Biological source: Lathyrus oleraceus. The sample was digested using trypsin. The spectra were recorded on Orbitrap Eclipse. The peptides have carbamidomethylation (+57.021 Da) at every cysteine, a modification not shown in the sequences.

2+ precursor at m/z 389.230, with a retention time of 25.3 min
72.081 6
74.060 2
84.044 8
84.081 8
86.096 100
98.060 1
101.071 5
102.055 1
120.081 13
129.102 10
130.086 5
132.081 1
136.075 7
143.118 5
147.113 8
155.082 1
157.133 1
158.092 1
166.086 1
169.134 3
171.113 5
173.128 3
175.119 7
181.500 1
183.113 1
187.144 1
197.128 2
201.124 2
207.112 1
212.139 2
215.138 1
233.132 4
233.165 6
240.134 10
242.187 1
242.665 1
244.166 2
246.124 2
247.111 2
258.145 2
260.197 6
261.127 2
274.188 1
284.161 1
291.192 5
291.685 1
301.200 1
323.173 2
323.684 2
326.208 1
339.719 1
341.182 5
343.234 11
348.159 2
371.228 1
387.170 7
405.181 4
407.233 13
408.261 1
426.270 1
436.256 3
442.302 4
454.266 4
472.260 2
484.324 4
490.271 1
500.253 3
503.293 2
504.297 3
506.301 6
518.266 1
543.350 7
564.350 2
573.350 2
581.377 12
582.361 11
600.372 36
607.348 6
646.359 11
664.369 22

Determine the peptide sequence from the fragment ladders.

Taking the precursor at m/z 389.230 with its charge of 2+, we get a neutral mass of 776.445 Da.

Reading the y ions from the C-terminus, with water plus a proton (19.018) as the start:
y1 147.113: +128.095 = K
y2 260.197: +113.084 = L/I
y3 407.233: +147.036 = M(+15.99)
y4 506.301: +99.068 = V
y5 607.348: +101.047 = T
y6 664.369: +57.021 = G
Subtract the last y ion from the whole peptide (MH+): 113.08 = L/I

Here is the b series, read from the N-terminus and starting from a proton (1.007):
b2 171.113: +170.106 = a gap that fits A + V, or G + L/I (order open)
b4 371.228: +200.115 = a gap that fits L/I + S, or T + V (order open)
b5 518.266: +147.038 = M(+15.99)
From the last b ion to the whole peptide (MH+ - H2O): 241.18 = a gap that fits K + L/I (order open)

So the match is IGTVM[Oxidation]LK, and its mass works out to 776.447 Da. The mass differences alone cannot distinguish L from I.

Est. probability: 99%
Ion assignments:
147.113	y1
260.197	y2
407.233	y3
506.301	y4
607.348	y5
664.369	y6
171.113	b2
371.228	b4
518.266	b5
129.102	y1-18
130.086	y1-17
242.187	y2-18
442.302	y4-64
543.350	y5-64
600.372	y6-64
646.359	y6-18
323.684	y6-18^2+
454.266	b5-64
500.253	b5-18
143.118	a2
244.166	a3
343.234	a4
490.271	a5
173.128	internal TV-28
183.113	internal TV-18
201.124	internal TV
233.132	internal M[Oxidation]L-28
240.134	internal GTV-18
247.111	internal VM[Oxidation]
258.145	internal GTV
261.127	internal M[Oxidation]L
348.159	internal TVM[Oxidation]
405.181	internal GTVM[Oxidation]
72.081	V immonium
74.060	T immonium
84.081	K-17 immonium
86.096	L/I immonium